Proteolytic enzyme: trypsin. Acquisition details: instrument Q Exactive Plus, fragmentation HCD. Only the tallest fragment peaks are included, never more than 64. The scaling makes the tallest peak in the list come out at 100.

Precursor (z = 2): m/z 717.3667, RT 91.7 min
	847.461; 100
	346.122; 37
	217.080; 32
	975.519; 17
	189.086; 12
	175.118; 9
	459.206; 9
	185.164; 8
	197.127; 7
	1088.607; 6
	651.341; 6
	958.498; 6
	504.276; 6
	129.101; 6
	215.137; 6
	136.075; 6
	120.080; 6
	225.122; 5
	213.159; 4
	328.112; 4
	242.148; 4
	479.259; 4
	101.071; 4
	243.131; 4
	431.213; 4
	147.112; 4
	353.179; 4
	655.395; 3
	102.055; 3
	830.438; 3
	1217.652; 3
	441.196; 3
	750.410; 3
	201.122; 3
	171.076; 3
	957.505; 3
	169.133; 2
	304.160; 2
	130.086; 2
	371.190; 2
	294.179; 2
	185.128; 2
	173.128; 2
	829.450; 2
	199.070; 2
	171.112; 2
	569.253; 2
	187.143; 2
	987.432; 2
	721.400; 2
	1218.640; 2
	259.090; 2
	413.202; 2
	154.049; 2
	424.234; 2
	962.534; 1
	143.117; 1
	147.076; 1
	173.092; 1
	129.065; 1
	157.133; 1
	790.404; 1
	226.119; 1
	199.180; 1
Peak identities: y1 175.118, y2 304.160, y4 504.276, y5 651.341, y6 750.410, y7 847.461, y7^2+ 424.234, y8 975.519, y9 1088.607, y10 1217.652, b2 217.080, b3 346.122, b4 459.206, y7-H2O 829.450, y7-NH3 830.438, y8-H2O 957.505, y8-NH3 958.498, y8-H2O^2+ 479.259, b2-H2O 199.070, b3-H2O 328.112, b4-H2O 441.196, b5-H2O 569.253, a2 189.086, a4 431.213, int PV-CO 169.133, int SI-CO 173.128, int PV 197.127, int SI 201.122, int EL-CO 215.137, int EL-H2O 225.122, int LQ 242.148, int EL 243.131, int EE 259.090, int ELQ-H2O 353.179, int ELQ 371.190, Q immonium 101.071, E immonium 102.055, F immonium 120.080
Candidate peptides: {"SEELQPVFSIER": "high, 99%"}
Modifications: none | Elemental formula: C63H100N16O22 | Error: -0.7 ppm | Explained intensity: 84% | Cleavages seen: 9 of 11 | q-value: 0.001 | Precursor neutral mass: 1432.719 Da | Stretches of unproven order: S1-E2, S9-I10